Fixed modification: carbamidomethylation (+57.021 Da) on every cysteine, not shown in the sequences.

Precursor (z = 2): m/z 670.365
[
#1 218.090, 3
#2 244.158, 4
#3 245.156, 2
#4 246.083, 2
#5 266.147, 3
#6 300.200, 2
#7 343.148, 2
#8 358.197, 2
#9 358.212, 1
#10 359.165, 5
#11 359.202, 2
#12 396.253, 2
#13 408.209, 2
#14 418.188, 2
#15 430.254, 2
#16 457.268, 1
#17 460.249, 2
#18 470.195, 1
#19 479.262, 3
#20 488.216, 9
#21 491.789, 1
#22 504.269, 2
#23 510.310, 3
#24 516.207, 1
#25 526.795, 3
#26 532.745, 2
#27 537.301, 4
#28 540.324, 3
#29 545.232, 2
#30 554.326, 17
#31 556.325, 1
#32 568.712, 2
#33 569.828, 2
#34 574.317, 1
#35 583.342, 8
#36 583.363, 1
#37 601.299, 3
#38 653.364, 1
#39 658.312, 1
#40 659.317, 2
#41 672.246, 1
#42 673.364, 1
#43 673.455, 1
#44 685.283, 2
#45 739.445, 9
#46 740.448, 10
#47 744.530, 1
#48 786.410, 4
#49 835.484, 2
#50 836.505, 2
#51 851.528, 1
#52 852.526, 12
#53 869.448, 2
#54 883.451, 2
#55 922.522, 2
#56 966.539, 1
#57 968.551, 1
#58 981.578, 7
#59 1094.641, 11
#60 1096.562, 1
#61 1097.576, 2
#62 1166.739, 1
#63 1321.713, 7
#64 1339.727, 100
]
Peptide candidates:
1. (carb)-MAIELGKPVNPK (0.85)
Modified residues: carbamylation on the N-terminus
Chemical formula: C59H102N16O17S
Calculated mass: 1338.7330 Da
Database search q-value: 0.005
Precursor neutral mass: 1338.715 Da
Residues whose order the peaks leave open: P11-K12
Peak assignments:
- 358.212: y3
- 457.268: y4
- 554.326: y5
- 739.445: y7
- 852.526: y8
- 981.578: y9
- 1094.641: y10
- 583.342: y11++
- 488.216: b4
- 601.299: b5
- 658.312: b6
- 786.410: b7
- 883.451: b8
- 1096.562: b10
- 537.301: y5-NH3
- 835.484: y8-NH3
- 470.195: b4-H2O
- 218.090: a2
- 1339.727: p

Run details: Proteolytic enzyme: trypsin.